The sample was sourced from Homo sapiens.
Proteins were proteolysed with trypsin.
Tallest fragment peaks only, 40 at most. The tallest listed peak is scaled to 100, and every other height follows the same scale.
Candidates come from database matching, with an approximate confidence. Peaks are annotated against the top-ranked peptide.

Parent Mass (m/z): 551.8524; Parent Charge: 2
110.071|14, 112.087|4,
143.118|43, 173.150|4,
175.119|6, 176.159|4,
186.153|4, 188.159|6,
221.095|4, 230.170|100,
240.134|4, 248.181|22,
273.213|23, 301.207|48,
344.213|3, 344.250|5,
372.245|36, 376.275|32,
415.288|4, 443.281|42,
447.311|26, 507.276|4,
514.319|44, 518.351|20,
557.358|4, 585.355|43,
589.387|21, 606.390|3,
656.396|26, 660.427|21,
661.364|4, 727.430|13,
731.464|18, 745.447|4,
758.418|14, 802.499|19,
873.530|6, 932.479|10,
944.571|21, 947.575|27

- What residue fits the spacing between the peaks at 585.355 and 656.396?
  A gap of 71.041 fits alanine (A), residue mass 71.037.

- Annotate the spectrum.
  intact tag 230.170, b1 301.207, b4 514.319, b5 585.355, b3 443.281, b2 372.245, y1 376.275, y2 447.311, b6 656.396, a1 273.213, y5 660.427, y4 589.387, y3 518.351, y7 802.499, y6 731.464, b7 727.430, a2 344.250, a3 415.288, a5 557.358

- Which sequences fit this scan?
  1. [+229.1629]-AAAAAAAK[+229.1629] (prob. 99%)